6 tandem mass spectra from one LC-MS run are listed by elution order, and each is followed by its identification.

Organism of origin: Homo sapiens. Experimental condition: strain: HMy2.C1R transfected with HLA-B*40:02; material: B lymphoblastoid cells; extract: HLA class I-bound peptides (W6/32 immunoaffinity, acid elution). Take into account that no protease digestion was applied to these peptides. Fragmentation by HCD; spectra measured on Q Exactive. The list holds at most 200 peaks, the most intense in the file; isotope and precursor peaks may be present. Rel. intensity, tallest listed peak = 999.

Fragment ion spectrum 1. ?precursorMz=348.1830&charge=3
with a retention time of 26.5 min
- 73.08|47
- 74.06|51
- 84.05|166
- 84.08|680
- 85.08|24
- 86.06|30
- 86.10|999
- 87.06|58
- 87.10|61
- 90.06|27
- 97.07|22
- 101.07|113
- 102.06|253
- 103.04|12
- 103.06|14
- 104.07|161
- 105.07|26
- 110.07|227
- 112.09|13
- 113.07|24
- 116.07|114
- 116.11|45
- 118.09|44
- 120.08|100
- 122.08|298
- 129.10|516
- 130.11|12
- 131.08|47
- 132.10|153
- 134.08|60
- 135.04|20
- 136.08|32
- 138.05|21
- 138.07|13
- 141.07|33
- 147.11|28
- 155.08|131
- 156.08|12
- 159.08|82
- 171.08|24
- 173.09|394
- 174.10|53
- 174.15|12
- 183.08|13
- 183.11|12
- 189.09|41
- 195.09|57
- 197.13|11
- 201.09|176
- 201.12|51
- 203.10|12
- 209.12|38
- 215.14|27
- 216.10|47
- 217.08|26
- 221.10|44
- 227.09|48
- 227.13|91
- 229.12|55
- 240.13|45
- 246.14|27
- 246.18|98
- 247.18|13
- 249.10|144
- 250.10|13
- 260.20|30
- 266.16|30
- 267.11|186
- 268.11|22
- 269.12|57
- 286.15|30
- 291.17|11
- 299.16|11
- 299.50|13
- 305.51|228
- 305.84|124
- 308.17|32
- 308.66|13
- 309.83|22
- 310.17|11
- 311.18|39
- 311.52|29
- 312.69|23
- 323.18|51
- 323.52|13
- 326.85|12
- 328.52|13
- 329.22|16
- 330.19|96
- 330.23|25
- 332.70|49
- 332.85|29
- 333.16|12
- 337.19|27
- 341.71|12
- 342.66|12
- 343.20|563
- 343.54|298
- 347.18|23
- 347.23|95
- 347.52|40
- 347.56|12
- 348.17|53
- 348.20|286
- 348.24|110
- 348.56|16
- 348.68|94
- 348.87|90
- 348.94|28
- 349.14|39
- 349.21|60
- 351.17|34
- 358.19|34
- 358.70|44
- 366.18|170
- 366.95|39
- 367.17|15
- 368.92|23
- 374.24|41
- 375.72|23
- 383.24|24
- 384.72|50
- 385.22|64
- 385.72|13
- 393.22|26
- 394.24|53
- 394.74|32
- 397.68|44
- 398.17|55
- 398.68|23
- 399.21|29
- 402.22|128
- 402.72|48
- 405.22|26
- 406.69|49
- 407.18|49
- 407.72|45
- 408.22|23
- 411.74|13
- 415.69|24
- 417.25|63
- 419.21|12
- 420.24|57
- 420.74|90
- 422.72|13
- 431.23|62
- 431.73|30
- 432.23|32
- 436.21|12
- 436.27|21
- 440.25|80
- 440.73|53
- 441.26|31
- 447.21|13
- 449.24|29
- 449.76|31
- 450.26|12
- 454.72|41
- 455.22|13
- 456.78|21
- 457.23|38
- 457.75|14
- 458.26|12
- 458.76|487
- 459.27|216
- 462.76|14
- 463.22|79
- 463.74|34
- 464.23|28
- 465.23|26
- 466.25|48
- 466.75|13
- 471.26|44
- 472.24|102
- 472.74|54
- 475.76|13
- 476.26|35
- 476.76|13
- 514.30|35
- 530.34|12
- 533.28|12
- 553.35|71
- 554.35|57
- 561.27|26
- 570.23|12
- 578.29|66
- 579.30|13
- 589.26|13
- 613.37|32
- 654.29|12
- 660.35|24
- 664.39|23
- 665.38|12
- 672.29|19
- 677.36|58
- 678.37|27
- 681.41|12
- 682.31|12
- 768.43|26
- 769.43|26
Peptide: VEHVGM(ox)KNL
Reliability: secure
Matched intensity: 28% | Species: Homo sapiens | Precursor neutral mass: 1041.527 Da
Ions assigned:
E-18 immonium	84.05
K-17 immonium	84.08
K-17 immonium isotope	85.08
L/I immonium	86.10
N immonium	87.06
L/I immonium isotope	87.10
E immonium	102.06
E immonium isotope	103.06
H immonium	110.07
y1	132.10
a2	201.12
b2	229.12
y2	246.14
precursor-64^3+	326.85
int. GM(ox)K	333.16
b3	366.18
y3	374.24
y7-64^2+	375.72
b7^2+	399.21
y7^2+	407.72
int. VGM(ox)K	432.23
y8-18^2+	463.22
y8^2+	472.24
y8^2+ isotope	472.74
y5-64	514.30
y5-17	561.27
y5	578.29
y5 isotope	579.30
y6-64	613.37
y6-17	660.35
y6	677.36
y6 isotope	678.37

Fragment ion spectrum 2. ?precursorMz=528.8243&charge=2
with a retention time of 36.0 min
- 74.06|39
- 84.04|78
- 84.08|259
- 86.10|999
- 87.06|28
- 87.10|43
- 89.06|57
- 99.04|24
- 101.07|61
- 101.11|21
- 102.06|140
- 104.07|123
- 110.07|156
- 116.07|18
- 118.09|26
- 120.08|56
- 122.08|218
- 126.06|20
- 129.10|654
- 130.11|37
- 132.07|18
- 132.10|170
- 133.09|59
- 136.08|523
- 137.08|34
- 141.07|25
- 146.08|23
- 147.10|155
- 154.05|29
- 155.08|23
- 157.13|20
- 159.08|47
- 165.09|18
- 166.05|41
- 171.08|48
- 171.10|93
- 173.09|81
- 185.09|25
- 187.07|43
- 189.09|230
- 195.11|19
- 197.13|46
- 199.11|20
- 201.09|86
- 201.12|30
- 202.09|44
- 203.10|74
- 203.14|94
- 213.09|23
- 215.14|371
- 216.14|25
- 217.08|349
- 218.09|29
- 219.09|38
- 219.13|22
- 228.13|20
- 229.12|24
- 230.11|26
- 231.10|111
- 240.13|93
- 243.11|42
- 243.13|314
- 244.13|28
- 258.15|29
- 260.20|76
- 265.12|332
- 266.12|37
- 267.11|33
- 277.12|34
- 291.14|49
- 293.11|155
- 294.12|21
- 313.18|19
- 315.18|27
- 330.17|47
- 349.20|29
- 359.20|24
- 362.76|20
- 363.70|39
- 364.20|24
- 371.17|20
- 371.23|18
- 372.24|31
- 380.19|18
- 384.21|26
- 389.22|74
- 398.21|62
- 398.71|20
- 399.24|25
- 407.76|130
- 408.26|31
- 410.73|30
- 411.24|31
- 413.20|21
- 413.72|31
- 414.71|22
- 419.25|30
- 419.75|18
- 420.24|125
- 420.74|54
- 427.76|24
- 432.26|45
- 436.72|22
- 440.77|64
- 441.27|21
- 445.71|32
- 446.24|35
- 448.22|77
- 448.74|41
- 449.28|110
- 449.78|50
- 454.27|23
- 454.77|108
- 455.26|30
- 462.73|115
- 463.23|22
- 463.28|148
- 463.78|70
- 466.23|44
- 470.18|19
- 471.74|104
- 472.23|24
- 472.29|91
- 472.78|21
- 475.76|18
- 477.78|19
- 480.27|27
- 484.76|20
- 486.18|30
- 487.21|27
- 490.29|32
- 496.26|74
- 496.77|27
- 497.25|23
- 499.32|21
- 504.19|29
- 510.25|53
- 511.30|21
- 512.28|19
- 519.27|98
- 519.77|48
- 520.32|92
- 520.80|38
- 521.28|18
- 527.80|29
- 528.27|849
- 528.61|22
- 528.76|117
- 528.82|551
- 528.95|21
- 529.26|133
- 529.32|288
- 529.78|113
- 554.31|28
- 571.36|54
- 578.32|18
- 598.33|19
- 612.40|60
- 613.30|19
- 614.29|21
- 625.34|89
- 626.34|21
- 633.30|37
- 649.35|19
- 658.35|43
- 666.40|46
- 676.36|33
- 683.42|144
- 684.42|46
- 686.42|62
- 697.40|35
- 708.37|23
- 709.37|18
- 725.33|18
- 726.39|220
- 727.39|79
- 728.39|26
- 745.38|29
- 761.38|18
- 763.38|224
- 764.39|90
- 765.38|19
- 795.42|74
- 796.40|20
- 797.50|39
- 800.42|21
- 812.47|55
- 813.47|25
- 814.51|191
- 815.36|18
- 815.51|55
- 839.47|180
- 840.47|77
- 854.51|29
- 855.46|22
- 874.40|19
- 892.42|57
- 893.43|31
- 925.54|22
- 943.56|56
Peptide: LEKKLNQAL
Reliability: secure
Matched intensity: 26% | Species: Homo sapiens | Precursor neutral mass: 1055.634 Da
Ions assigned:
E-18 immonium	84.04
K-17 immonium	84.08
L/I immonium	86.10
N immonium	87.06
L/I immonium isotope	87.10
Q immonium	101.07
K immonium	101.11
E immonium	102.06
y1	132.10
y2	203.14
a2	215.14
a2 isotope	216.14
b2	243.13
b2 isotope	244.13
y3-18	313.18
b3	371.23
y7-17^2+	399.24
y7^2+	407.76
y7^2+ isotope	408.26
b7-17^2+	419.25
b7^2+	427.76
b8-18^2+	454.27
b8-17^2+	454.77
b8^2+	463.28
b8^2+ isotope	463.78
y8^2+	472.29
b4	499.32
precursor-17^2+	520.32
b5	612.40
y6	686.42
y7-17	797.50
y7	814.51
y7 isotope	815.51
b7	854.51
b8	925.54
y8	943.56

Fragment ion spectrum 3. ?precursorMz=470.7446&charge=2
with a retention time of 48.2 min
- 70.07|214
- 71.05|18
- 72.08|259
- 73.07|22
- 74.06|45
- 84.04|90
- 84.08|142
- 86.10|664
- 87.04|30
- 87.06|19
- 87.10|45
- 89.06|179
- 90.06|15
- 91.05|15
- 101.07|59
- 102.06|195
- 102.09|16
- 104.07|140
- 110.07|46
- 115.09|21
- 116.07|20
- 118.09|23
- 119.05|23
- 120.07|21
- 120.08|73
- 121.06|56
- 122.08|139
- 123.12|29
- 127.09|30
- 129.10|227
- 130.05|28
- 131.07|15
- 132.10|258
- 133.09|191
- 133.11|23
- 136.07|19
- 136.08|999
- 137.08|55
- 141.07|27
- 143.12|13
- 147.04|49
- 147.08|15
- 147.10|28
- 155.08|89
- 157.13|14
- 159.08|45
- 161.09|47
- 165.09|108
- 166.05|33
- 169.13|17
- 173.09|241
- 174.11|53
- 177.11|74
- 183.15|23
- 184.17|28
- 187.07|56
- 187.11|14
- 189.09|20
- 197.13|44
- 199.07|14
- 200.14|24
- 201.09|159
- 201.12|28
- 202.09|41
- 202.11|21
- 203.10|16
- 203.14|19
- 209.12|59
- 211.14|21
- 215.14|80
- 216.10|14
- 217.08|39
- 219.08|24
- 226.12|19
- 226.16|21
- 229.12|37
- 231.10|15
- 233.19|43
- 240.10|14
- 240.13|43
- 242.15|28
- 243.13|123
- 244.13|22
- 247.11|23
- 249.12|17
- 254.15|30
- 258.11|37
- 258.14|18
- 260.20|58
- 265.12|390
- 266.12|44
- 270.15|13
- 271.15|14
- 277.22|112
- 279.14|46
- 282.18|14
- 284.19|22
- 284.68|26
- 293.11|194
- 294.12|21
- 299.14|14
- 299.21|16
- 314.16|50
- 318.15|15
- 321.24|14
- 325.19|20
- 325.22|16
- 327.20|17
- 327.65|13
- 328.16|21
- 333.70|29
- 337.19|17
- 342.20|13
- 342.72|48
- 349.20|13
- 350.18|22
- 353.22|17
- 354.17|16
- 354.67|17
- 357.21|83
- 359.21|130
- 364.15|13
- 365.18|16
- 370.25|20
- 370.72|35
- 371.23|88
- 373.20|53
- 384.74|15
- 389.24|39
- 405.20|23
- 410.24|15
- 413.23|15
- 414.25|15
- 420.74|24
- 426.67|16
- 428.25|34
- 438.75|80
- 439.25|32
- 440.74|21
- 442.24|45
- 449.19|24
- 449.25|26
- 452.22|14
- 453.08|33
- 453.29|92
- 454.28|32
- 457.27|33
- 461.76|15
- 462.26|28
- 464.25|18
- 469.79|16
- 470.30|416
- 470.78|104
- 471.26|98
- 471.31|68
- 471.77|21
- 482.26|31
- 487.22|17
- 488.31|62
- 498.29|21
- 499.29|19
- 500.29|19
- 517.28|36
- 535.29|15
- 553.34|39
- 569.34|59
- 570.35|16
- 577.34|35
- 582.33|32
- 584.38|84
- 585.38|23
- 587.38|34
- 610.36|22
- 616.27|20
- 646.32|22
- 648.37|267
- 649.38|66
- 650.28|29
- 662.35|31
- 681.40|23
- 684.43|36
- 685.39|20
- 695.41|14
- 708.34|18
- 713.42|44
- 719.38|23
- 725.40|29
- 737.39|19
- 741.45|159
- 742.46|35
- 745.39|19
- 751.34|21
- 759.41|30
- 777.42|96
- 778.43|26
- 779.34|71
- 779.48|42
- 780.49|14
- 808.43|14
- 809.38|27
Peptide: YEAKVAM(ox)L
Reliability: secure
Matched intensity: 39% | Species: Homo sapiens | Precursor neutral mass: 939.475 Da
Ions assigned:
V immonium	72.08
E-18 immonium	84.04
K-17 immonium	84.08
L/I immonium	86.10
L/I immonium isotope	87.10
E immonium	102.06
y1	132.10
y1 isotope	133.11
Y immonium	136.08
Y immonium isotope	137.08
y2-64	215.14
a2	265.12
a2 isotope	266.12
y2	279.14
b2	293.11
b2 isotope	294.12
int. AKV	299.21
int. VAM(ox)	318.15
y3	350.18
b3	364.15
int. AKVA	370.25
b7^2+	405.20
int. EAKV	428.25
precursor-64^2+	438.75
precursor-64^2+ isotope	439.25
y5	577.34
y6-64	584.38
y6-64 isotope	585.38
y6	648.37
y6 isotope	649.38
b6	662.35
y7-64	713.42
b7-64	745.39
y7-18	759.41
y7	777.42
y7 isotope	778.43
b7	809.38

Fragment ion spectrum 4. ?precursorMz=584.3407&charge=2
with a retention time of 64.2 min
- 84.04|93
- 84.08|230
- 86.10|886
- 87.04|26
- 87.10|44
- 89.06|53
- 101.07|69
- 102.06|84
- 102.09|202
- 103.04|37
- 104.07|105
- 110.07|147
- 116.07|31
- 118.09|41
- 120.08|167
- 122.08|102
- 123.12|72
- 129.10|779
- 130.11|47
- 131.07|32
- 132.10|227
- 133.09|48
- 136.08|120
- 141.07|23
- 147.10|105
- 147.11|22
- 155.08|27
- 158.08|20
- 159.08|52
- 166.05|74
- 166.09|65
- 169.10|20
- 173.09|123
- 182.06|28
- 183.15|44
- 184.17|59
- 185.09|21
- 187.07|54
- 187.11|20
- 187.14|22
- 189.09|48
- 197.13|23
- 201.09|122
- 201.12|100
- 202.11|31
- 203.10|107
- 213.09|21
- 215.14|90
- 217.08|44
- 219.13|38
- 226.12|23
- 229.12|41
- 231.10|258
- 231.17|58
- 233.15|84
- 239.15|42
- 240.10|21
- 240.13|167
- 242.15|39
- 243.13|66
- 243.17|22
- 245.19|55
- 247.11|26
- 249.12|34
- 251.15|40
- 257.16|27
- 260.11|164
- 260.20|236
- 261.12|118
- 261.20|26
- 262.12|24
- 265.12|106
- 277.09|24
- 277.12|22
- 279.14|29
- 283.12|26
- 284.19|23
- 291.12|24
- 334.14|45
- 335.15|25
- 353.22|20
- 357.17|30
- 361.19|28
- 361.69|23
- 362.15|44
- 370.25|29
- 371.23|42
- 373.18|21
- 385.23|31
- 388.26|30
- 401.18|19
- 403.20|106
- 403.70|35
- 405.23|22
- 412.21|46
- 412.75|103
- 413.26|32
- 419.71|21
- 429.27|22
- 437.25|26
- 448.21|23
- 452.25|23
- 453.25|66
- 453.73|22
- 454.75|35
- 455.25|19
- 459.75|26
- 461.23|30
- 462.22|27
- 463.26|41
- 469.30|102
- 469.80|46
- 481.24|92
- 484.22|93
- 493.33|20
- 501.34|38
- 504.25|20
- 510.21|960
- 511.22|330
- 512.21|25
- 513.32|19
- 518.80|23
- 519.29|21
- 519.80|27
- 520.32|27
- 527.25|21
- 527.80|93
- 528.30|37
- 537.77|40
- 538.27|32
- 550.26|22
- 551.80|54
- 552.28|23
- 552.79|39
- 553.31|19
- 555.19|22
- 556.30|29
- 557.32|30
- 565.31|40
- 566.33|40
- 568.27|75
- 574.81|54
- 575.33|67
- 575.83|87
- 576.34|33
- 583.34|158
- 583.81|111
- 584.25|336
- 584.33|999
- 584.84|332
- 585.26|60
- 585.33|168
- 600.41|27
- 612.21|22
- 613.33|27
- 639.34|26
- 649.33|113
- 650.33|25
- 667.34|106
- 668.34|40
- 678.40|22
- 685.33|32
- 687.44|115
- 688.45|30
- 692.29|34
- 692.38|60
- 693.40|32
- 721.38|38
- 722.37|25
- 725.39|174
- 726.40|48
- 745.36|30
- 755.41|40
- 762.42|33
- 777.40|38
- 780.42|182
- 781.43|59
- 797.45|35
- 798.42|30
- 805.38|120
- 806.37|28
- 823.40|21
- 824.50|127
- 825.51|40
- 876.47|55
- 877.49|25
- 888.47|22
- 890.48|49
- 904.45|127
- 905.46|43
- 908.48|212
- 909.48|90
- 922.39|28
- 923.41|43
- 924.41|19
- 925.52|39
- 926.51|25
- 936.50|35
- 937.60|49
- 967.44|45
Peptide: TEIHSVLQKL
Reliability: secure
Matched intensity: 29% | Species: Homo sapiens | Precursor neutral mass: 1166.667 Da
Ions assigned:
E-18 immonium	84.04
K-17 immonium	84.08
L/I immonium	86.10
L/I immonium isotope	87.10
Q immonium	101.07
E immonium	102.06
H immonium	110.07
y1	132.10
a2	203.10
b2-18	213.09
b2	231.10
y2-17	243.17
y2	260.20
y2 isotope	261.20
y3-18	370.25
y3-17	371.23
y3	388.26
y7^2+	412.75
y7^2+ isotope	413.26
int. IHSV	437.25
y8^2+	469.30
y8^2+ isotope	469.80
b4	481.24
y4	501.34
b9^2+	518.80
b5-18	550.26
b5	568.27
precursor-18^2+	575.33
precursor-17^2+	575.83
precursor-17^2+ isotope	576.34
y5	600.41
a6	639.34
b6-18	649.33
b6-18 isotope	650.33
b6	667.34
b6 isotope	668.34
y6	687.44
b7-18	762.42
b7	780.42
b7 isotope	781.43
y7	824.50
y7 isotope	825.51
b8-18	890.48
b8	908.48
b8 isotope	909.48

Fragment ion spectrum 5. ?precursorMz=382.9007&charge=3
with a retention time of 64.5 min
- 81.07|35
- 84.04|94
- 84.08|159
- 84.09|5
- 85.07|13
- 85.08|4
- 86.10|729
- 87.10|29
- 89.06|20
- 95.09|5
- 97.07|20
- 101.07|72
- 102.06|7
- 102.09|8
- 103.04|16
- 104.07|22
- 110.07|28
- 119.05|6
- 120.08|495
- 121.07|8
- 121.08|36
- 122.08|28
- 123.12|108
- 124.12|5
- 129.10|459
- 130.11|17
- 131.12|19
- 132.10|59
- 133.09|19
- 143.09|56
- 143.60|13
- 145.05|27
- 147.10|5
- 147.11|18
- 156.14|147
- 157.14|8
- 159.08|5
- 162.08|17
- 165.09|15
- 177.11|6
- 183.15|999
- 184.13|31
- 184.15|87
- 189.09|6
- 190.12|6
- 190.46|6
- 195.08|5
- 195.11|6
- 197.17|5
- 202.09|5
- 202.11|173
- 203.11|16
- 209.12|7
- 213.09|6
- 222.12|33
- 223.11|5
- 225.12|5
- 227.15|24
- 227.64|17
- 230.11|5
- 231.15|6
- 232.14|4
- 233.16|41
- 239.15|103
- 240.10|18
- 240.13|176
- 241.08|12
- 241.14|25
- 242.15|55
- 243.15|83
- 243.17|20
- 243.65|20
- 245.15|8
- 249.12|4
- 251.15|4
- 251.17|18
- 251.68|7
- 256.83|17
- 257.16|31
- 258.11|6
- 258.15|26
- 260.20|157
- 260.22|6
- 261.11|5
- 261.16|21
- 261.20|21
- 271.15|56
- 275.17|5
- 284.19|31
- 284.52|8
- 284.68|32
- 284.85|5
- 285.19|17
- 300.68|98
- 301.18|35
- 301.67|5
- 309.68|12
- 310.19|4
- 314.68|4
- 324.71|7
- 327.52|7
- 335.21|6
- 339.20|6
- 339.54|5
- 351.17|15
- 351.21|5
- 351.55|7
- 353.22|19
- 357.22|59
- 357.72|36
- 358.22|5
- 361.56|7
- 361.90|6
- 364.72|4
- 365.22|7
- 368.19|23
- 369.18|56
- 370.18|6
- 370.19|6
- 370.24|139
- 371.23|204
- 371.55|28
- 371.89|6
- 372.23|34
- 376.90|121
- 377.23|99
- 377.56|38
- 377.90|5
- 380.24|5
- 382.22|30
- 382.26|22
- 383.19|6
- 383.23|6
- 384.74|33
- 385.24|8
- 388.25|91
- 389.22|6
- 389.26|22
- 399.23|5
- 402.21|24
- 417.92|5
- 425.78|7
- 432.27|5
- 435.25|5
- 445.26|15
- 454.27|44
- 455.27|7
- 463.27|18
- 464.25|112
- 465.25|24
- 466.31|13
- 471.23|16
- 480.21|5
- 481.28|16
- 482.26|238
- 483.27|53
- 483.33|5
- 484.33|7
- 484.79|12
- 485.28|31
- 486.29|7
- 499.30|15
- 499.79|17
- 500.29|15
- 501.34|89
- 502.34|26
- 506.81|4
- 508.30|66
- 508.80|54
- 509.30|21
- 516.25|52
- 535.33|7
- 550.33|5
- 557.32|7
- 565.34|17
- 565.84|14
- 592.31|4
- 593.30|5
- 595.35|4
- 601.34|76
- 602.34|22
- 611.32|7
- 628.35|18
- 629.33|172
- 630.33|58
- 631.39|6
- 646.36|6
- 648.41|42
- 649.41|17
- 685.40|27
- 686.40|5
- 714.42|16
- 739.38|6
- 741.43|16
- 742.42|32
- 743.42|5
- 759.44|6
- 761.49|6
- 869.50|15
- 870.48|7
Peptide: QEKLFIQKL
Reliability: secure
Matched intensity: 50% | Species: Homo sapiens | Precursor neutral mass: 1145.680 Da
Ions assigned:
E-18 immonium	84.04
K-17 immonium	84.08
K-17 immonium isotope	85.08
L/I immonium	86.10
L/I immonium isotope	87.10
a1	101.07
E immonium	102.06
F immonium	120.08
F immonium isotope	121.08
y1	132.10
a2	230.11
int. LF-28	233.16
b2-18	240.10
int. EK-18	240.13
b2-17	241.08
int. EK-18 isotope	241.14
int. IQ	242.15
y2-17	243.17
y4^2+	251.17
y4^2+ isotope	251.68
int. QK	257.16
b2	258.11
int. EK	258.15
y2	260.20
int. LF	261.16
b5-18^2+	314.68
y5^2+	324.71
b3-18	368.19
b3-17	369.18
b3-17 isotope	370.18
y3-18	370.24
y3-17	371.23
y3-17 isotope	372.23
precursor-18^3+	376.90
precursor-18^3+ isotope	377.23
precursor-18^3+ 2nd isotope	377.56
precursor-18^3+ 3rd isotope	377.90
y3	388.25
int. FIQ	389.22
y3 isotope	389.26
b7-18^2+	435.25
b4-18	481.28
b4-17	482.26
b4-17 isotope	483.27
y4-18	483.33
b8-17^2+	499.79
b8-17^2+ isotope	500.29
y4	501.34
int. KLFI	502.34
b8^2+	508.30
b8^2+ isotope	508.80
b8^2+ 2nd isotope	509.30
b5-18	628.35
b5-17	629.33
b5-17 isotope	630.33
y5-17	631.39
b5	646.36
y5	648.41
y5 isotope	649.41
b6-18	741.43
b6-17	742.42
b6-17 isotope	743.42
b6	759.44
y6	761.49
b7-17	870.48

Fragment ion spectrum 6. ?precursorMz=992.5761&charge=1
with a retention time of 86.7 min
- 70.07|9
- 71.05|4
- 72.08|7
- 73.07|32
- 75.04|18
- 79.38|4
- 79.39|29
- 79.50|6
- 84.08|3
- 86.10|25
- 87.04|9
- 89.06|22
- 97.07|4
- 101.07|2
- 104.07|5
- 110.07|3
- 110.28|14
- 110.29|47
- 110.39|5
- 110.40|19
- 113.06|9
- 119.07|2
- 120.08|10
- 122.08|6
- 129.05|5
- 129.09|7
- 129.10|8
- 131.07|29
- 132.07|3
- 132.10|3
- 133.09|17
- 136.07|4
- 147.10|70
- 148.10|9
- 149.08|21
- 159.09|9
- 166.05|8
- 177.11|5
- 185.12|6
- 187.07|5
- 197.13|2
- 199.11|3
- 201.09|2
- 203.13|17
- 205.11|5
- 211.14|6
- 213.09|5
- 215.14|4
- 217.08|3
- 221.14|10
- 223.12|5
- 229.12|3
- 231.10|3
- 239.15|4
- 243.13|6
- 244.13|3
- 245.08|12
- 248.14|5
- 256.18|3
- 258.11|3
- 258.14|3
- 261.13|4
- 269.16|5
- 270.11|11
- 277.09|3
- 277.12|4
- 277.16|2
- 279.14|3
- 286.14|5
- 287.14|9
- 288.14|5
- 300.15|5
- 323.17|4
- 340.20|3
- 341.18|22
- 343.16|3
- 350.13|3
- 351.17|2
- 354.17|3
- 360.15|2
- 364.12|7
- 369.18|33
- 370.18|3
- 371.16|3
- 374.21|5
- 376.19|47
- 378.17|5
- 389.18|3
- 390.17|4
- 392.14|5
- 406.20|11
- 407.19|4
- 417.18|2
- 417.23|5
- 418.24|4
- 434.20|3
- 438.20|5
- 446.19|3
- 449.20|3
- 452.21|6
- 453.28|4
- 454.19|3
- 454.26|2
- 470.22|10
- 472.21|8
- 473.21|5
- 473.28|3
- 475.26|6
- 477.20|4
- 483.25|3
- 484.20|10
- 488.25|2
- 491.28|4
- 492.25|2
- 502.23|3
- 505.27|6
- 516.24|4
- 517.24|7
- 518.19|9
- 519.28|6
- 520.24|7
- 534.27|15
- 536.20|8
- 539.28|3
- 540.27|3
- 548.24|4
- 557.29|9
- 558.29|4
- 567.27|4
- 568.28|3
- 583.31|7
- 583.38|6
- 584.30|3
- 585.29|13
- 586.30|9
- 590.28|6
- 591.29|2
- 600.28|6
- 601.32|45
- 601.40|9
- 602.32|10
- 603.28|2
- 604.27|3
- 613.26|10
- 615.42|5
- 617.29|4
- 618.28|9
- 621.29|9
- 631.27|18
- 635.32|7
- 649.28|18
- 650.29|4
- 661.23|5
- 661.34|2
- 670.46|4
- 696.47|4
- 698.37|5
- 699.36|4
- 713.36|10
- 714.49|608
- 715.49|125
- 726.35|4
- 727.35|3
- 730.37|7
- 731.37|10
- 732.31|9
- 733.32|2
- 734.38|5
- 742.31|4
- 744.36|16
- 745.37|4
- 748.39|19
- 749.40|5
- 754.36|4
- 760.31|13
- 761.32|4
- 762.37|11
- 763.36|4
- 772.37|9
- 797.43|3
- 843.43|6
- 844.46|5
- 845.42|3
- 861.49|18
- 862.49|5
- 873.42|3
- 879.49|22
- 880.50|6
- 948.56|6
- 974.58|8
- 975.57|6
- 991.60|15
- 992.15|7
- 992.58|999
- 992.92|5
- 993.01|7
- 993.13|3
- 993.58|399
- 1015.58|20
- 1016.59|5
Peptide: YDVRTILL
Reliability: probable
Matched intensity: 52% | Species: Homo sapiens | Precursor neutral mass: 991.569 Da
Ions assigned:
V immonium	72.08
L/I immonium	86.10
y1	132.10
Y immonium	136.07
int. TI-18	197.13
int. TI	215.14
int. VR	256.18
b3	378.17
b4-17	517.24
b4	534.27
y5	615.42
b5-17	618.28
b5	635.32
y6-18	696.47
y6	714.49
y6 isotope	715.49
b6-17	731.37
b6	748.39
b6 isotope	749.40
b7-17	844.46
b7	861.49
b7 isotope	862.49
precursor-18	974.58
precursor	992.58